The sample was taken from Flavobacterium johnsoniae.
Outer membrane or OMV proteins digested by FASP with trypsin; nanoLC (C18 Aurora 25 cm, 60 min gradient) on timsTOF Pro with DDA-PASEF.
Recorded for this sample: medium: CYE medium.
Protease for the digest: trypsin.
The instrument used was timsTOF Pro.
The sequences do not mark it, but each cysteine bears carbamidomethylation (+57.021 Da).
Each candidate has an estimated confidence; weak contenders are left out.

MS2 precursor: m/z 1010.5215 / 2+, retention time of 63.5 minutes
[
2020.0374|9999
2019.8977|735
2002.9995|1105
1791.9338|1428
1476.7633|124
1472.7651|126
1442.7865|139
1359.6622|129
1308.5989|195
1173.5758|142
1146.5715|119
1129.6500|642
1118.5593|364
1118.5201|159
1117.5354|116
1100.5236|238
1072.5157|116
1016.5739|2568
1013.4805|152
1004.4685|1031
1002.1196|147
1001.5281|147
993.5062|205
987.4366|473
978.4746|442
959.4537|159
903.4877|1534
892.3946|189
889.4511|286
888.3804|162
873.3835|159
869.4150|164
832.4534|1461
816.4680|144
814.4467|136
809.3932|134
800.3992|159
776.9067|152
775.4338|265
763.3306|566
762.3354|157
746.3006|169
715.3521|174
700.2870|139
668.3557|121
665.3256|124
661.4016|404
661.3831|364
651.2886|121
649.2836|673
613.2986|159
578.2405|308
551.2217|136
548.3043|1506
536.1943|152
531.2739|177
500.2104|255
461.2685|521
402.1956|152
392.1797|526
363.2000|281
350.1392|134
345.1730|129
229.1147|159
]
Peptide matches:
  VEYGEANQILAGNISVNTK	99%
Modified residues: none
Precursor error: +0.6 ppm
Cleavages seen: 13 of 18
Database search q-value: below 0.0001
Neutral mass: 2019.028 Da
Ions assigned: 461.2685 -> y4, 548.3043 -> y5, 661.3831 -> y6, 775.4338 -> y7, 832.4534 -> y8, 903.4877 -> y9, 1016.5739 -> y10, 1129.6500 -> y11, 1442.7865 -> y14, 1791.9338 -> y17, 229.1147 -> b2, 392.1797 -> b3, 578.2405 -> b5, 649.2836 -> b6, 763.3306 -> b7, 1004.4685 -> b9, 1117.5354 -> b10, 1359.6622 -> b13, 1472.7651 -> b14, 345.1730 -> y3-NH3, 531.2739 -> y5-NH3, 814.4467 -> y8-H2O, 746.3006 -> b7-NH3, 873.3835 -> b8-H2O, 987.4366 -> b9-NH3, 1100.5236 -> b10-NH3, 1001.5281 -> prec-H2O²⁺, 2020.0374 -> prec, 402.1956 -> int SVNT